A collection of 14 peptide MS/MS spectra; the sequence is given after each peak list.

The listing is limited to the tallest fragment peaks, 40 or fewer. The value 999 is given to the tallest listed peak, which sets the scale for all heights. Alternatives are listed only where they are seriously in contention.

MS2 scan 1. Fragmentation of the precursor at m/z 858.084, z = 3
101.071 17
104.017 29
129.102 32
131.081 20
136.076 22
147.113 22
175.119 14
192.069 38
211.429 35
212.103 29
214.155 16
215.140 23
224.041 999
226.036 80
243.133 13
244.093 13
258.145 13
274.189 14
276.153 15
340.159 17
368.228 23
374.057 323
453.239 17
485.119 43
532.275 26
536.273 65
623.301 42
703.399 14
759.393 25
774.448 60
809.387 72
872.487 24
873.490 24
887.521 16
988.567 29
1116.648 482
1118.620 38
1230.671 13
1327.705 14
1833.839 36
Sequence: GTPNQLKPPVEDMDQIWSPYEK (90%)
Mods: none
Protein's organism: Bacillus subtilis
Order not shown by the fragments: G1-K7, P8-I16, P19-Y20
Identified fragments: imm(Q) = 101.07; y1-H2O = 129.10; a2 = 131.08; imm(Y) = 136.08; y1 = 147.11; y2-H2O = 258.15; y2 = 276.15; y4 = 536.27; y5 = 623.30; y6 = 809.39; y15 = 1833.84

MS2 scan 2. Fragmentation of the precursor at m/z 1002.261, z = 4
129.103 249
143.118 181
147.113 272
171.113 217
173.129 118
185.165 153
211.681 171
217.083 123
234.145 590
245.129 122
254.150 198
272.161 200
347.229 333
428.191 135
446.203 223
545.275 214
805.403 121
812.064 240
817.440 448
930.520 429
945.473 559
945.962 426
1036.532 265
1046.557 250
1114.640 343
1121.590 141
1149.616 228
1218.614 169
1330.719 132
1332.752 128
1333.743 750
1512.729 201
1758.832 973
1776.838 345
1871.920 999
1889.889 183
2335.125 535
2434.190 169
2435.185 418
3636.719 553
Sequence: IYQLNKDEHIEEYTIPFSNVIESEIALDNQIISK (90%)
Mods: none
Protein's organism: Bacillus subtilis
Order not shown by the fragments: I1-E12, Y13-T14, P16-N19, I21-E22, S23-E24, I25-A26, D28-I31
Identified fragments: y1-H2O = 129.10; y1 = 147.11; internal-ES = 217.08; y2 = 234.15; internal-PF = 245.13; y3 = 347.23; internal-PFSN = 446.20; internal-PFSNV = 545.28; b20(3+) = 812.06; y7 = 817.44; y8 = 930.52; b15(2+) = 945.47; y10 = 1114.64; y12 = 1330.72; b12 = 1512.73; b14-H2O = 1758.83; b14 = 1776.84; b15-H2O = 1871.92; b19 = 2335.13; b20 = 2434.19; b20+i = 2435.19

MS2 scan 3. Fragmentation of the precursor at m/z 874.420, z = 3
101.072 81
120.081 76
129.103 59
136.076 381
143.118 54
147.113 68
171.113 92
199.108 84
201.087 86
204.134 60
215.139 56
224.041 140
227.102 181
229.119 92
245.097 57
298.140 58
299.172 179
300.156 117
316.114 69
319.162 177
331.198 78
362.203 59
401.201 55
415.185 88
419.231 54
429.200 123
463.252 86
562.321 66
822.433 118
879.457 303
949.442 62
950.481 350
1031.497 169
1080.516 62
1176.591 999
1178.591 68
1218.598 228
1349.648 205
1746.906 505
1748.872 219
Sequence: ITSPM[+15.9949]VGTFYASSSPEAGPYVTAGSK (90%)
Mods: oxidation on M5
Protein's organism: Bacillus subtilis
Order not shown by the fragments: I1-T2, S3-S14, P15-A17, P19-Y20, A23-S25
Identified fragments: imm(F) = 120.08; y1-H2O = 129.10; imm(Y) = 136.08; y1 = 147.11; internal-PE-CO = 199.11; internal-EA = 201.09; b2 = 215.14; internal-PE = 227.10; internal-PM[+15.9949] = 245.10; internal-PEA = 298.14; y4 = 362.20; y5 = 463.25; y6 = 562.32; y8 = 822.43; y9 = 879.46; y12 = 1176.59

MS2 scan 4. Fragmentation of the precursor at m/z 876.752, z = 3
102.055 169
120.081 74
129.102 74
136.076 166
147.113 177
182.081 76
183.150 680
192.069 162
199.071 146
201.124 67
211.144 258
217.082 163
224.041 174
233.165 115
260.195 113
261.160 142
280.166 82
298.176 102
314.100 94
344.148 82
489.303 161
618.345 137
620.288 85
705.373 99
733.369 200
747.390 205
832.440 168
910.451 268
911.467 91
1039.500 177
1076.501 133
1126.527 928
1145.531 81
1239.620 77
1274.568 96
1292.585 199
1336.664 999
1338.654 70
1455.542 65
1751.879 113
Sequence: LFAGC[+71.0371]GIVEDSEPISEYEETQIK (90%)
Protein's organism: Bacillus subtilis
Identified fragments: imm(E) = 102.06; imm(F) = 120.08; y1-H2O = 129.10; imm(Y) = 136.08; y1 = 147.11; internal-PI-CO = 183.15; internal-SE-H2O = 199.07; internal-IS = 201.12; internal-PI = 211.14; internal-SE = 217.08; a2 = 233.17; y2 = 260.20; b2 = 261.16; internal-PIS-H2O = 280.17; internal-PIS = 298.18; internal-VED = 344.15; y4 = 489.30; y5 = 618.35; b6 = 620.29; a7 = 705.37; b7 = 733.37; y6 = 747.39; b8 = 832.44; y7 = 910.45; y8 = 1039.50; b10 = 1076.50; y9 = 1126.53; b11-H2O = 1145.53; y10 = 1239.62; b12-H2O = 1274.57; b12 = 1292.59; y11 = 1336.66

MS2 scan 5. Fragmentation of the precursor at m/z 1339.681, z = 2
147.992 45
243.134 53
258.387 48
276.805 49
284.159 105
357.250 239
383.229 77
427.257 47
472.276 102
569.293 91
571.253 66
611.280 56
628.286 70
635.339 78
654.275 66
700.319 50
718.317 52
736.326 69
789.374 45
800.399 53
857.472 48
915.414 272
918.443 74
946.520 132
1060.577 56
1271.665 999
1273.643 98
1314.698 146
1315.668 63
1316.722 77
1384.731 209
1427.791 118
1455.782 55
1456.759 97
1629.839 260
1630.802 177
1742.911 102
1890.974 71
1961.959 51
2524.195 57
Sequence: SLTVGEMAFIC[+71.0371]AIPNNPTLYDPLK (90%)
Protein's organism: Bacillus subtilis
Identified fragments: b3-H2O = 284.16; y3 = 357.25; b4-H2O = 383.23; y4 = 472.28; b6-H2O = 569.29; y5 = 635.34; b8 = 789.37; b9-H2O = 918.44; y8 = 946.52; y9 = 1060.58; y11 = 1271.67; y12 = 1384.73; y13 = 1455.78; y14 = 1629.84; y15 = 1742.91

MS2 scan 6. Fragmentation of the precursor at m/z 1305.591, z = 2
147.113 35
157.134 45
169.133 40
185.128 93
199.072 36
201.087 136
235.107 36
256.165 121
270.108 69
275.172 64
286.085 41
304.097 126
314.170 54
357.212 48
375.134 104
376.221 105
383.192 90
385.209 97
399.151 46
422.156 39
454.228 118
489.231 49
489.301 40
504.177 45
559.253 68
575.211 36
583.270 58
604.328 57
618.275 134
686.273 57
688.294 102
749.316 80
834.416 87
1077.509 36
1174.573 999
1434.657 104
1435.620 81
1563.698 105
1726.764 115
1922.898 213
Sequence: ALAEC[+71.0371]EPVYEEMPGWTEDITGAK (90%)
Protein's organism: Bacillus subtilis
Identified fragments: y1 = 147.11; a2 = 157.13; b2 = 185.13; internal-AE = 201.09; b3 = 256.17; y3 = 275.17; internal-EC[+71.0371]-H2O = 286.09; internal-EC[+71.0371] = 304.10; internal-LAE = 314.17; a4 = 357.21; internal-AEC[+71.0371] = 375.13; y4 = 376.22; b4 = 385.21; internal-YEE = 422.16; internal-EPVY = 489.23; y5 = 489.30; internal-AEC[+71.0371]E = 504.18; b5 = 559.25; y6 = 604.33; internal-PVYEE = 618.28; internal-PGWTED = 686.27; b6 = 688.29; internal-PVYEEM = 749.32; y8 = 834.42; y10 = 1077.51; y11 = 1174.57; y13 = 1434.66; y14 = 1563.70; y15 = 1726.76; y17 = 1922.90

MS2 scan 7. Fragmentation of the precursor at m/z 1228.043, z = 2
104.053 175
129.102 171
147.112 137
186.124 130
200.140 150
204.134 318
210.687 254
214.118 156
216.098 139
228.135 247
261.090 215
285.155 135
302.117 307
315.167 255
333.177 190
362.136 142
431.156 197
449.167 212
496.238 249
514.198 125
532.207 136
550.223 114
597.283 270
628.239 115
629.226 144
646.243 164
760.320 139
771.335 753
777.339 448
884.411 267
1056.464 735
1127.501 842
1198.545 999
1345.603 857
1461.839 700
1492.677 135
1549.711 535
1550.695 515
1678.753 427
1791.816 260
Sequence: STMETNIEGFFAAGDIC[+71.0371]TYEGK (90%)
Protein's organism: Bacillus subtilis
Identified fragments: imm(M) = 104.05; y1-H2O = 129.10; y1 = 147.11; y2-H2O = 186.12; internal-NI-CO = 200.14; y2 = 204.13; internal-TN = 216.10; internal-NI = 228.14; internal-ME = 261.09; b3-H2O = 302.12; y3-H2O = 315.17; y3 = 333.18; internal-TME = 362.14; b4-H2O = 431.16; b4 = 449.17; y4 = 496.24; b5-H2O = 532.21; b5 = 550.22; y5 = 597.28; b6-H2O = 646.24; b7-NH3 = 760.32; y6 = 771.34; b7 = 777.34; y7 = 884.41; y9 = 1056.46; y10 = 1127.50; y11 = 1198.55; y12 = 1345.60; y13 = 1492.68; y14 = 1549.71; y15 = 1678.75; y16 = 1791.82

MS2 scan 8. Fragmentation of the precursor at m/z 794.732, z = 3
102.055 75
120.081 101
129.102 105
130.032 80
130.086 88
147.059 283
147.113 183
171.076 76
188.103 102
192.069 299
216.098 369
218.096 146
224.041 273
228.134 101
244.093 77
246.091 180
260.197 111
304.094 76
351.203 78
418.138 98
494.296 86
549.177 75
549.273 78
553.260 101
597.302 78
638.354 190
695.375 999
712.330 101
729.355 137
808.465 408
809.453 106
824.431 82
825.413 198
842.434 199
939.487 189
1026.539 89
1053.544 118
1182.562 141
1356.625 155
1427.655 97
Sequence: NTANTLNIIAC[+71.0371]ENMIGGSSFLK (90%)
Protein's organism: Bacillus subtilis
Identified fragments: imm(E) = 102.06; imm(F) = 120.08; y1-H2O = 129.10; y1-NH3 = 130.09; y1 = 147.11; a2 = 188.10; b2 = 216.10; internal-AC[+71.0371]-CO = 218.10; internal-LN = 228.13; internal-EN = 244.09; internal-AC[+71.0371] = 246.09; y2 = 260.20; internal-C[+71.0371]E = 304.09; internal-C[+71.0371]EN = 418.14; y4 = 494.30; internal-C[+71.0371]ENM = 549.18; b6-H2O = 597.30; y6 = 638.35; y7 = 695.38; b7-NH3 = 712.33; b7 = 729.36; y8 = 808.47; b8-H2O = 824.43; b8-NH3 = 825.41; b8 = 842.43; y9 = 939.49; b10 = 1026.54; y10 = 1053.54; y11 = 1182.56; y12 = 1356.63; y13 = 1427.66

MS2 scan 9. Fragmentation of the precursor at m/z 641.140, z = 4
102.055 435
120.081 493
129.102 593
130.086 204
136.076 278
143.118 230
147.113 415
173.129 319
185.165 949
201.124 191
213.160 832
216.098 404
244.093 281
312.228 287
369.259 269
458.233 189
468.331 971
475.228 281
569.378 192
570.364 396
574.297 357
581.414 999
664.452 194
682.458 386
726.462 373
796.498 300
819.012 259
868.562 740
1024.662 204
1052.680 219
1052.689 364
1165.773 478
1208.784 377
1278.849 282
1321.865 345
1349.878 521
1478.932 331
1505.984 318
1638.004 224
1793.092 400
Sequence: RIVVLTNEGTEALLALGIKPVGAVK (99%)
Mods: none
Protein's organism: Bacillus subtilis
Order not shown by the fragments: R1-V3, G9-T10, A15-L16, G17-K19, P20-V24
Identified fragments: imm(E) = 102.06; y1-H2O = 129.10; y1-NH3 = 130.09; y1 = 147.11; internal-IV-CO = 185.17; internal-IV = 213.16; internal-TN = 216.10; internal-NE = 244.09; internal-IVV = 312.23; b3 = 369.26; b4 = 468.33; y6 = 570.36; b5 = 581.41; b6-H2O = 664.45; b6 = 682.46; b7 = 796.50; y17(2+) = 819.01; y9 = 868.56; y11 = 1052.68; y12 = 1165.77; y13 = 1278.85; y14 = 1349.88; y15 = 1478.93

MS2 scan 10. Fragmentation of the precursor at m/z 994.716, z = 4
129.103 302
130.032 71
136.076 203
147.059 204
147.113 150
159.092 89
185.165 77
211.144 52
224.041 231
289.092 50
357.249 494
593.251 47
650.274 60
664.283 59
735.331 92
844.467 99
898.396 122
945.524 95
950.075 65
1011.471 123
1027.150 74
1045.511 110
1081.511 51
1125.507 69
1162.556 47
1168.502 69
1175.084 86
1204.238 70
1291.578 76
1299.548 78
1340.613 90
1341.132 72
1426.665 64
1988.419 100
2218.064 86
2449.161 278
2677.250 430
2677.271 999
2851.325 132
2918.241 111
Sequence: YDKGEAAYLNC[+71.0371]PMTEEEFDRFHEALTSAETVPLK (90%)
Protein's organism: Bacillus subtilis
Identified fragments: y1-H2O = 129.10; imm(Y) = 136.08; y1 = 147.11; internal-PL = 211.14; internal-NC[+71.0371] = 289.09; y3 = 357.25; b5 = 593.25; b11(2+) = 650.27; b6 = 664.28; b7 = 735.33; y8 = 844.47; b8 = 898.40; y9 = 945.52; b9 = 1011.47; y18(2+) = 1045.51; b10 = 1125.51; b11 = 1299.55; parent(2+) = 1988.42; y21 = 2449.16; y23 = 2677.27; y24 = 2851.33; b24 = 2918.24

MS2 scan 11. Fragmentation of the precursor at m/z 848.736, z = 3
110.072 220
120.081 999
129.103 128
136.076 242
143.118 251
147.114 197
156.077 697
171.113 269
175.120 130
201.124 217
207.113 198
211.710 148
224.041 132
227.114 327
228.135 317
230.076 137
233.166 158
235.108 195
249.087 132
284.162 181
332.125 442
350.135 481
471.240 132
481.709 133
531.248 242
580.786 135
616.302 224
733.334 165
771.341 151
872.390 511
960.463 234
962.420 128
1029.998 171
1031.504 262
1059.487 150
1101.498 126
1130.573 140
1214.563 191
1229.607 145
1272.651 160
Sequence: FSDLYAVEM[+15.9949]EAAAVAQVC[+71.0371]HQFK (90%)
Protein's organism: Bacillus subtilis
Identified fragments: imm(H) = 110.07; imm(F) = 120.08; y1-H2O = 129.10; imm(Y) = 136.08; internal-AV-CO = 143.12; y1 = 147.11; internal-AV = 171.11; a2 = 207.11; internal-QV = 228.14; b2 = 235.11; b3-H2O = 332.13; b3 = 350.14; y5 = 733.33; y7 = 960.46; y8 = 1031.50; y9 = 1130.57; y11 = 1272.65

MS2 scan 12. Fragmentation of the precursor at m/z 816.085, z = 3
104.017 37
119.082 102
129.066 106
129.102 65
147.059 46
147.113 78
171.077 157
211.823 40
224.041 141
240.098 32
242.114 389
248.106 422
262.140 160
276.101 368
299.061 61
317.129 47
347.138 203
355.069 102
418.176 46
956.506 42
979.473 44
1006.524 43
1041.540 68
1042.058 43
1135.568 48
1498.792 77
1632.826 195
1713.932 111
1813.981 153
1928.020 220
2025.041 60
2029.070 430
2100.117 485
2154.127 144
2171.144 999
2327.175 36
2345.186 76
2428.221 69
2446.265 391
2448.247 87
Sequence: TC[+71.0371]AATNTTLHLIRPLGFSTDDK (90%)
Protein's organism: Bacillus subtilis
Identified fragments: y1-H2O = 129.10; y1 = 147.11; a2 = 248.11; y2 = 262.14; b2 = 276.10; internal-C[+71.0371]AA = 317.13; b3 = 347.14; b4 = 418.18; y9 = 979.47; y18-NH3(2+) = 1006.52; y10 = 1135.57; y13 = 1498.79; y16 = 1813.98; y17 = 1928.02; y18 = 2029.07; y19 = 2100.12; y20-NH3 = 2154.13; y20 = 2171.14; y21-H2O = 2327.18; y21 = 2345.19

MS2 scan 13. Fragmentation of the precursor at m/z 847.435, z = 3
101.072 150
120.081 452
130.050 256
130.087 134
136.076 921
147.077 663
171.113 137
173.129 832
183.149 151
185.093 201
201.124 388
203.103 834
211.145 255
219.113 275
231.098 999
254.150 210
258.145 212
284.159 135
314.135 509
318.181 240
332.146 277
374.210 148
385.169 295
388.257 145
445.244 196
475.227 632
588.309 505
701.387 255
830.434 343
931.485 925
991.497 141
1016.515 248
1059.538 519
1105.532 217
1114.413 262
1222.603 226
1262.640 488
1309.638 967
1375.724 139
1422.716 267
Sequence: TETAPLYALSAISYQTELLRGDQ (99%)
Mods: none
Protein's organism: Bacillus subtilis
Order not shown by the fragments: T1-E2, A4-A11, R20-D22
Identified fragments: imm(Q) = 101.07; y1-NH3 = 130.05; imm(Y) = 136.08; y1 = 147.08; internal-LS-CO = 173.13; internal-PL-CO = 183.15; internal-LS = 201.12; a2 = 203.10; internal-PL = 211.15; b2 = 231.10; b3-H2O = 314.14; b3 = 332.15; internal-PLY = 374.21; b4-H2O = 385.17; internal-APLY = 445.24; y4 = 475.23; y5 = 588.31; y6 = 701.39; y7 = 830.43; y8 = 931.49; y9 = 1059.54; y10 = 1222.60; y11 = 1309.64; y12 = 1422.72

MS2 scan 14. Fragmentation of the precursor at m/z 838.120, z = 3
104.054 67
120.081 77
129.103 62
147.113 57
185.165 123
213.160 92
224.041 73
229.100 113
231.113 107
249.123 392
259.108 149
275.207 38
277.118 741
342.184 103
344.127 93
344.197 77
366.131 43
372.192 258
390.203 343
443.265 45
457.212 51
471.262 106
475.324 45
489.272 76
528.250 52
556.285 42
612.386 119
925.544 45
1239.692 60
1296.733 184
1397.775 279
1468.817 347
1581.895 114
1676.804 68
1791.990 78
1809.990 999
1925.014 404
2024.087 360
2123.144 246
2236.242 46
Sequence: EFIVVDPMLATGGSAVEAIHSLKK (99%)
Mods: none
Protein's organism: Bacillus subtilis
Order not shown by the fragments: E1-F2, P7-M8, G12-V16, E17-I19, S21-L22
Identified fragments: imm(M) = 104.05; imm(F) = 120.08; y1-H2O = 129.10; y1 = 147.11; internal-IV-CO = 185.17; internal-IV = 213.16; internal-PM = 229.10; a2 = 249.12; b2-H2O = 259.11; y2 = 275.21; b2 = 277.12; internal-PML = 342.18; internal-DPM = 344.13; b3-H2O = 372.19; b3 = 390.20; internal-DPML = 457.21; b4-H2O = 471.26; y4 = 475.32; b4 = 489.27; y5 = 612.39; y8 = 925.54; y13 = 1296.73; y14 = 1397.78; y15 = 1468.82; y16 = 1581.90; y18-H2O = 1791.99; y18 = 1809.99; y19 = 1925.01; y20 = 2024.09; y21 = 2123.14; y22 = 2236.24

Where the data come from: Sampled organism(s): Bacillus subtilis subsp. subtilis str. 168. Digest: trypsin. Note that the instrument was Q Exactive.